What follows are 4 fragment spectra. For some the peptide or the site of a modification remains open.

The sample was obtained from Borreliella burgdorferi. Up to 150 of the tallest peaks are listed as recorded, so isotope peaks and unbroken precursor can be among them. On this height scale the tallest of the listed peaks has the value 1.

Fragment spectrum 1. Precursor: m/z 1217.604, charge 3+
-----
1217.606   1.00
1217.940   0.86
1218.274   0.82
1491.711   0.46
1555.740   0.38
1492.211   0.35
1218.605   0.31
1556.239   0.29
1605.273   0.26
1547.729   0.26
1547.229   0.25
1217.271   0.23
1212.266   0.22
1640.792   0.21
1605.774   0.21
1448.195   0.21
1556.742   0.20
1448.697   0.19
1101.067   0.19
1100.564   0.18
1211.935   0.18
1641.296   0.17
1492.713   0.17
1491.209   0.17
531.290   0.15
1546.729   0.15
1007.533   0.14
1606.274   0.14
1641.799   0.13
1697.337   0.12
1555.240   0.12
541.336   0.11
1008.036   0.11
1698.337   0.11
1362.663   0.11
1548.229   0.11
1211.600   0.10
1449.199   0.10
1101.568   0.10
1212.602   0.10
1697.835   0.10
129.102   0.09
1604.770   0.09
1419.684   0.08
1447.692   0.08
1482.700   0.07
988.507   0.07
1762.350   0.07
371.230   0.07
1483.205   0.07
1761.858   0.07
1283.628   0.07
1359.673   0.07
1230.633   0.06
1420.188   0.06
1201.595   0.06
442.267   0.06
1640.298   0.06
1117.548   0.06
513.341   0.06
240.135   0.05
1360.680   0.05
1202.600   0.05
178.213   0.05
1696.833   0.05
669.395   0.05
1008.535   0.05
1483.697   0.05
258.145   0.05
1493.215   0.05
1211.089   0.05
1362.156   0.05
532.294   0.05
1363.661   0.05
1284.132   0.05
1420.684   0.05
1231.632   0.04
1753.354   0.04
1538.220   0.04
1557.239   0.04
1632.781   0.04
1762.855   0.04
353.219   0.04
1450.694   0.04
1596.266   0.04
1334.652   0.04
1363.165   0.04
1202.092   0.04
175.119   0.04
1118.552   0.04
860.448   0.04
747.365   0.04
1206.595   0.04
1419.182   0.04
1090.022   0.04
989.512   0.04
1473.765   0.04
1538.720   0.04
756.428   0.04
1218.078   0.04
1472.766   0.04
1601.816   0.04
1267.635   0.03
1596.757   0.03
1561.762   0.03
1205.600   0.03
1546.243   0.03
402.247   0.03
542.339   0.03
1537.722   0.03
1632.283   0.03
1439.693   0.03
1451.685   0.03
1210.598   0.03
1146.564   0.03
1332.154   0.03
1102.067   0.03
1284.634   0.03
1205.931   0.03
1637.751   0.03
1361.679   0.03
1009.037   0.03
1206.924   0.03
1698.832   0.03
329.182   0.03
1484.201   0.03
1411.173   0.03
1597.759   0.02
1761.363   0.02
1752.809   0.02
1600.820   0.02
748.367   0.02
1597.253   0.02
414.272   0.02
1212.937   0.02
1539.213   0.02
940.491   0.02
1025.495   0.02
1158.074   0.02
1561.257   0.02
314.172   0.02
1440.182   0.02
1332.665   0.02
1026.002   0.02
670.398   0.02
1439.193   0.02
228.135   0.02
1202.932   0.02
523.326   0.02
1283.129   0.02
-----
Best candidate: KELAVQSGNGTYSDADRGSIQIEIEQLTDEINR at M+1 (50%) or KELAVQSGN(+0.98)GTYSDADRGSIQIEIEQLTDEINR (40%)
Peaks accounted for, assuming the first:
  1217.606 parent(3+)+i
  1217.940 parent(3+)+2i
  1218.274 parent(3+)+3i
  1491.711 y27(2+)+i
  1555.740 y28(2+)+i
  1492.211 y27(2+)+2i
  1556.239 y28(2+)+2i
  1605.273 y29(2+)+i
  1547.729 y28-NH3(2+)+2i
  1547.229 y28-NH3(2+)+i
  1217.271 parent(3+)
  1212.266 parent-NH3(3+)+2i
  1640.792 y30(2+)+i
  1605.774 y29(2+)+2i
  1448.195 y26(2+)+i
  1556.742 y28(2+)+3i
  1448.697 y26(2+)+2i
  1101.067 y19(2+)+i
  1100.564 y19(2+)
  1211.935 parent-NH3(3+)+i
  1641.296 y30(2+)+2i
  1492.713 y27(2+)+3i
  1491.209 y27(2+)
  531.290 y4
  1546.729 y28-NH3(2+)
  1007.533 y17(2+)
  1606.274 y29(2+)+3i
  1641.799 y30(2+)+3i
  1697.337 y31(2+)+i
  1555.240 y28(2+)
  541.336 b5
  1008.036 y17(2+)+i
  1698.337 y31(2+)+3i
  1362.663 y24(2+)+i
  1548.229 y28-NH3(2+)+3i
  1211.600 parent-NH3(3+)
  1449.199 y26(2+)+3i
  1101.568 y19(2+)+2i
  1212.602 parent-NH3(3+)+3i
  1697.835 y31(2+)+2i
  1604.770 y29(2+)
  1419.684 y25(2+)+i
  1447.692 y26(2+)
  1482.700 y27-NH3(2+)
  988.507 y8
  1762.350 y32(2+)+2i
  371.230 b3
  1483.205 y27-NH3(2+)+i
  1761.858 y32(2+)+i
  1283.628 y22(2+)+i
  1359.673 y11
  1230.633 y10
  1420.188 y25(2+)+2i
  1201.595 y21(2+)
  442.267 b4
  1640.298 y30(2+)
  1117.548 y9
  513.341 a5
  240.135 b2-H2O
  1360.680 y11+i
  1202.600 y21(2+)+2i
  1696.833 y31(2+)
  669.395 b6
  1008.535 y17(2+)+2i
  1483.697 y27-NH3(2+)+2i
  258.145 b2
  1211.089 b23(2+)+i
  1362.156 y24(2+)
  532.294 y4+i
  1363.661 y24(2+)+3i
  1284.132 y22(2+)+2i
  1420.684 y25(2+)+3i
  1231.632 y10+i
  1762.855 y32(2+)+3i
  353.219 b3-H2O
  1450.694 b14
  1596.266 y29-NH3(2+)
  1363.165 y24(2+)+2i
  1202.092 y21(2+)+i
  175.119 y1
  1118.552 y9+i
  860.448 y7
  747.365 y6
  1419.182 y25(2+)
  989.512 y8+i
  1473.765 y12+i
  756.428 b7
  1472.766 y12
  1601.816 y13+i
  1596.757 y29-NH3(2+)+i
  1546.243 y28-H2O(2+)
  402.247 y3
  542.339 b5+i
  1439.693 y26-NH3(2+)+i
  1451.685 b14+i
  1210.598 b23(2+)
  1102.067 y19(2+)+3i
  1284.634 y22(2+)+3i
  1361.679 y11+2i
  1009.037 y17(2+)+3i
  329.182 internal-SIQ
  1484.201 y27-NH3(2+)+3i
  1597.759 y29-NH3(2+)+3i
  1761.363 y32(2+)
  1600.820 y13
  748.367 y6+i
  1597.253 y29-NH3(2+)+2i
  414.272 a4
  1025.495 b20(2+)
  1158.074 y20(2+)
  314.172 internal-ELA
  1440.182 y26-NH3(2+)+2i
  1026.002 b20(2+)+i
  670.398 b6+i
  1439.193 y26-NH3(2+)
  228.135 internal-VQ
  523.326 b5-H2O
  1283.129 y22(2+)

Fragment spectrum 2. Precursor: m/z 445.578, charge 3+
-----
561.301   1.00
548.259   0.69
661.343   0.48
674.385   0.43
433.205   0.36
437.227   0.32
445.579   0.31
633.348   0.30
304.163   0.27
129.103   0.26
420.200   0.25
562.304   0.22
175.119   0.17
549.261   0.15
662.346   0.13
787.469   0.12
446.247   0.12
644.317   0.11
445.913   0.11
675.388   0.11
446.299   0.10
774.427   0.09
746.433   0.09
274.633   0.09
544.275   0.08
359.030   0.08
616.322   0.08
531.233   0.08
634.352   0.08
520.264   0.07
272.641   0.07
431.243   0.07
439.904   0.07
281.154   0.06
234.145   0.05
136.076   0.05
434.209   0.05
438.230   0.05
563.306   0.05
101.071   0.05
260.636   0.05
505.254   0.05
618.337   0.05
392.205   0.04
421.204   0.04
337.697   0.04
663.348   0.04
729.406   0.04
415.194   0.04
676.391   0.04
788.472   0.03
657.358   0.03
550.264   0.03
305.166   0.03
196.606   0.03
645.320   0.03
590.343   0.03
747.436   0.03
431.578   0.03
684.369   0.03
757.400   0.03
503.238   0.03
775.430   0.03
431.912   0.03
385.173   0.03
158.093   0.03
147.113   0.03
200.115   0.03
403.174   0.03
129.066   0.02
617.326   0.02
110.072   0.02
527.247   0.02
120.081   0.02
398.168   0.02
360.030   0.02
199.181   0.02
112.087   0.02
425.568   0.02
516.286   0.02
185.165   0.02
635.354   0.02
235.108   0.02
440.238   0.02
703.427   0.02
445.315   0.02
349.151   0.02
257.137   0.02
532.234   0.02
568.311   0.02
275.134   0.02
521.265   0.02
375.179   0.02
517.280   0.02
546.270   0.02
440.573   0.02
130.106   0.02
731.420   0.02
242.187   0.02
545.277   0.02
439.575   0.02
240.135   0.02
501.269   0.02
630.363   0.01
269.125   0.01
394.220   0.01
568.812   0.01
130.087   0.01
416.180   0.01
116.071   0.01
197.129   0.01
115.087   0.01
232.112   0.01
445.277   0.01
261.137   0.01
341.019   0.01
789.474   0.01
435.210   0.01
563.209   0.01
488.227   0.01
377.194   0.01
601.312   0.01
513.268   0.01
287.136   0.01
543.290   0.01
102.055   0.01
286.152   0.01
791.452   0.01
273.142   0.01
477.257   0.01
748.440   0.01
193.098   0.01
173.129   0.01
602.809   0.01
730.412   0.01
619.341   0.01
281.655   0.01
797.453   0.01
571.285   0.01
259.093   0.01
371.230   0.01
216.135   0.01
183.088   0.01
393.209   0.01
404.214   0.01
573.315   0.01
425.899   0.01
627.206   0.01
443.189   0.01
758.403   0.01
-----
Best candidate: (+42.01)-RGYQ(+0.98)LIKEER (90%)
Chemical formula: C58H95N17O19 | Share of listed intensity explained: 44% | Backbone bonds with an ion: 6 of 9
Peaks accounted for:
  561.301 y4
  674.385 y5
  433.205 y3
  445.579 parent(3+)
  304.163 y2
  562.304 y4+i
  175.119 y1
  787.469 y6
  446.247 parent(3+)+2i
  445.913 parent(3+)+i
  675.388 y5+i
  544.275 y4-NH3
  272.641 y4-NH3(2+)
  439.904 parent-NH3(3+)
  281.154 y4(2+)
  136.076 imm(Y)
  434.209 y3+i
  563.306 y4+2i
  337.697 y5(2+)
  415.194 y3-H2O
  676.391 y5+2i
  788.472 y6+i
  657.358 y5-NH3
  305.166 y2+i
  158.093 y1-NH3
  112.087 imm(R-NH3)
  516.286 b8(2+)
  440.238 parent-NH3(3+)+i
  440.573 parent-NH3(3+)+2i
  242.187 internal-IK
  545.277 y4-NH3+i
  439.575 parent-H2O(3+)
  416.180 y3-NH3
  789.474 y6+2i
  435.210 y3+2i
  287.136 y2-NH3
  543.290 y4-H2O
  102.055 imm(E)
  286.152 y2-H2O
  273.142 y4-NH3(2+)+i
  281.655 y4(2+)+i
  259.093 internal-EE
  371.230 internal-IKE

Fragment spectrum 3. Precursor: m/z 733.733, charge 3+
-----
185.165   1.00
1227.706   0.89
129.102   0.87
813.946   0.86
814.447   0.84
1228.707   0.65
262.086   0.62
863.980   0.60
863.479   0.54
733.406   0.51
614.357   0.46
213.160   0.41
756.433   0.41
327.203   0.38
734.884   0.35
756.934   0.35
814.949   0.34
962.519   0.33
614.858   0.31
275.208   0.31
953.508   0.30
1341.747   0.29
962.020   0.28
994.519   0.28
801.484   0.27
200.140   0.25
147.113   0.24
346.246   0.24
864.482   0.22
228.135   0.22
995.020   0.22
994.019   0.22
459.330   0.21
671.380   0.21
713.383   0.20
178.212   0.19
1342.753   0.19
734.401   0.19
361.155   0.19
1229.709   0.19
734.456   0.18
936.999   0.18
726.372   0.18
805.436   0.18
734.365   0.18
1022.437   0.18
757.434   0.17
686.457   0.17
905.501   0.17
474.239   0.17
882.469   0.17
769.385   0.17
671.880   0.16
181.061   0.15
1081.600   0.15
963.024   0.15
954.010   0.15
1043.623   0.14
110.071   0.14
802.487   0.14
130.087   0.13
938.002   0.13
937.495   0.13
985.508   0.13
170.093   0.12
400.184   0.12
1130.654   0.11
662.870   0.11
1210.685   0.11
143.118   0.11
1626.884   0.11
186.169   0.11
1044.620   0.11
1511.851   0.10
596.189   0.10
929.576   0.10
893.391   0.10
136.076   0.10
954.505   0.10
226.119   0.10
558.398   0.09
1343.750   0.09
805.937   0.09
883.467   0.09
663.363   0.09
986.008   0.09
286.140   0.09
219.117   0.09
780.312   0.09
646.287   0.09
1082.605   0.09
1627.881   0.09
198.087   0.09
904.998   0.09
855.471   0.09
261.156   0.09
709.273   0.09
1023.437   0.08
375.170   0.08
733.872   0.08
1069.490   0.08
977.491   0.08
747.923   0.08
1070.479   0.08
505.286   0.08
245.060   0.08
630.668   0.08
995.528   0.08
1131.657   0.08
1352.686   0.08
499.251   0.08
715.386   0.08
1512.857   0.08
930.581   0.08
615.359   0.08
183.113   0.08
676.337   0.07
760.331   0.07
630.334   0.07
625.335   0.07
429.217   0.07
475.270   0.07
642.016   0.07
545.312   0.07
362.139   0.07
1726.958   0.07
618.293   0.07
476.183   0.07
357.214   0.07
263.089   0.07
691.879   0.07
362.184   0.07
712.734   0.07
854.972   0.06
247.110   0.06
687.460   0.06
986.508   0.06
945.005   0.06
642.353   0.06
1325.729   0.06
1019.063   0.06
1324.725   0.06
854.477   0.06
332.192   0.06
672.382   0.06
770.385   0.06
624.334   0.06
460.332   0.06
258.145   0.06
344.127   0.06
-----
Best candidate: VLNM(+15.99)VN(+0.98)GLNPSNKDQVLAKK (99%)
Chemical formula: C94H163N27O31S | Share of listed intensity explained: 73% | Backbone bonds with an ion: 17 of 19
Peaks accounted for:
  185.165 a2
  1227.706 y11
  129.102 y1-H2O
  813.946 y15(2+)
  814.447 y15(2+)+i
  1228.707 y11+i
  262.086 internal-NM(+15.99)
  863.980 y16(2+)+i
  863.479 y16(2+)
  614.357 y11(2+)
  213.160 b2
  756.433 y14(2+)
  327.203 b3
  756.934 y14(2+)+i
  814.949 y15(2+)+2i
  962.519 y18-CH4SO(2+)+i
  614.858 y11(2+)+i
  275.208 y2
  1341.747 y12
  962.020 y18-CH4SO(2+)
  994.519 y18(2+)+i
  801.484 y7
  200.140 internal-AK
  147.113 y1
  346.246 y3
  864.482 y16(2+)+2i
  228.135 internal-LN
  995.020 y18(2+)+2i
  994.019 y18(2+)
  459.330 y4
  671.380 y12(2+)
  1342.753 y12+i
  361.155 internal-NM(+15.99)V
  1229.709 y11+2i
  936.999 y17(2+)
  805.436 y15-NH3(2+)
  757.434 y14(2+)+2i
  686.457 y6
  905.501 y17-CH4SO(2+)+i
  474.239 b4
  671.880 y12(2+)+i
  963.024 y18-CH4SO(2+)+2i
  1043.623 y9
  802.487 y7+i
  130.087 y1-NH3
  938.002 y17(2+)+2i
  937.495 y17(2+)+i
  985.508 y18-NH3(2+)
  400.184 internal-N(+0.98)GLN
  1130.654 y10
  662.870 y12-NH3(2+)
  1210.685 y11-NH3
  1626.884 y15
  186.169 a2+i
  1044.620 y9+i
  1511.851 y14
  929.576 y8
  558.398 y5
  1343.750 y12+2i
  805.937 y15-NH3(2+)+i
  663.363 y12-NH3(2+)+i
  986.008 y18-NH3(2+)+i
  286.140 internal-N(+0.98)GL
  219.117 internal-M(+15.99)V-CO
  1627.881 y15+i
  904.998 y17-CH4SO(2+)
  855.471 y16-H2O(2+)+2i
  375.170 internal-LNM(+15.99)
  747.923 y14-NH3(2+)
  995.528 y18(2+)+3i
  1131.657 y10+i
  1512.857 y14+i
  930.581 y8+i
  615.359 y11(2+)+2i
  362.139 internal-M(+15.99)VN(+0.98)
  476.183 internal-NM(+15.99)VN(+0.98)
  263.089 internal-NM(+15.99)+i
  854.972 y16-H2O(2+)+i
  247.110 internal-M(+15.99)V
  687.460 y6+i
  986.508 y18-NH3(2+)+2i
  1325.729 y12-NH3+i
  1324.725 y12-NH3
  854.477 y16-H2O(2+)
  672.382 y12(2+)+2i
  624.334 b6-CH4SO
  460.332 y4+i

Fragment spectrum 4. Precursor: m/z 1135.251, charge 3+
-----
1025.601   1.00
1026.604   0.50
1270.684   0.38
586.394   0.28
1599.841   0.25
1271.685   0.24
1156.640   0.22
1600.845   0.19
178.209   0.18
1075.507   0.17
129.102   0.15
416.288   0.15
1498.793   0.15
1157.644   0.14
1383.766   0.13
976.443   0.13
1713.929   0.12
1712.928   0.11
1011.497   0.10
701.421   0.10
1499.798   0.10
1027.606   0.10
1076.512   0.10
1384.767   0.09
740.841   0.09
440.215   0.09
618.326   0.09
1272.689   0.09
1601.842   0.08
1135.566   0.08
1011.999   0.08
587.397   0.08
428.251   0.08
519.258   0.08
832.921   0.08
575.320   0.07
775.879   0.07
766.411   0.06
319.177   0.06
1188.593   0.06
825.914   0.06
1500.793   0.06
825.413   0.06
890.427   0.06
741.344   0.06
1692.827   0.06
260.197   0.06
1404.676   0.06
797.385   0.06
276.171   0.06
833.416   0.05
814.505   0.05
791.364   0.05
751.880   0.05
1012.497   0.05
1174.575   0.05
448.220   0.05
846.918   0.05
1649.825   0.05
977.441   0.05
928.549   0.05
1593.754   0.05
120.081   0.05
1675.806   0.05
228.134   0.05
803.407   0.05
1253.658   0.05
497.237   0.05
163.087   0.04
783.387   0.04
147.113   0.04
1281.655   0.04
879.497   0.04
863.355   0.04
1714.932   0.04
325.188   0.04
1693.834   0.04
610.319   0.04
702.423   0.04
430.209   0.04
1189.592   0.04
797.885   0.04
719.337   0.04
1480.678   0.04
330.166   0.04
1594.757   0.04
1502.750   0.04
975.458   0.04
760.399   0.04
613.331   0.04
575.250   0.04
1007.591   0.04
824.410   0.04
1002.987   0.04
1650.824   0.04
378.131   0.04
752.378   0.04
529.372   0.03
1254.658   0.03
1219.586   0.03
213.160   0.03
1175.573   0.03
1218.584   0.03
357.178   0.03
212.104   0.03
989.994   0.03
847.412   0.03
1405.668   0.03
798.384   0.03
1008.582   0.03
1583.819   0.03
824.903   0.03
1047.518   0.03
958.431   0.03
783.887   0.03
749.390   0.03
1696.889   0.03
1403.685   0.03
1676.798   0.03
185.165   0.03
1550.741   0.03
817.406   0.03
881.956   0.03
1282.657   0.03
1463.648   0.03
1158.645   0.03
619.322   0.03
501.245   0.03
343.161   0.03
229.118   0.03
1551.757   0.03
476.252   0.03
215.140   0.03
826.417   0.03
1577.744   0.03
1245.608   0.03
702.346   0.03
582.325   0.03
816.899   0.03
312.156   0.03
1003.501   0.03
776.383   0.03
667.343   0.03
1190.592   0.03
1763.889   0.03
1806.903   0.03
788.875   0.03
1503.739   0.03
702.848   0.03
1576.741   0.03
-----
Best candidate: FKEAVGQGDK(+42.01)DFDLVITDINMPNLDGIGVIK (98%)
Chemical formula: C152H243N37O49S | Share of listed intensity explained: 58% | Backbone bonds with an ion: 19 of 30
Peaks accounted for:
  1025.601 y10
  1026.604 y10+i
  1270.684 y12
  586.394 y6
  1599.841 y15
  1271.685 y12+i
  1156.640 y11
  1600.845 y15+i
  129.102 y1-H2O
  416.288 y4
  1498.793 y14
  1157.644 y11+i
  1383.766 y13
  1713.929 y16+i
  1712.928 y16
  701.421 y7
  1499.798 y14+i
  1027.606 y10+2i
  1384.767 y13+i
  440.215 internal-PNLD
  1272.689 y12+2i
  1601.842 y15+2i
  587.397 y6+i
  428.251 internal-KEAV
  575.320 b5
  1500.793 y14+2i
  260.197 y2
  276.171 b2
  814.505 y8
  928.549 y9
  120.081 imm(F)
  228.134 internal-IN
  1253.658 y12-NH3
  497.237 internal-PNLDG
  147.113 y1
  1714.932 y16+2i
  325.188 internal-PNL
  610.319 internal-PNLDGI
  702.423 y7+i
  330.166 internal-ITD
  760.399 b7
  1007.591 y10-H2O
  378.131 internal-DFD
  529.372 y5
  1254.658 y12-NH3+i
  213.160 internal-LV
  357.178 internal-EAVG
  212.104 internal-PN
  1008.582 y10-NH3
  185.165 internal-LV-CO
  1158.645 y11+2i
  343.161 internal-GDK(+42.01)
  229.118 internal-DL
  476.252 b4
  215.140 internal-IT
  312.156 internal-ITD-H2O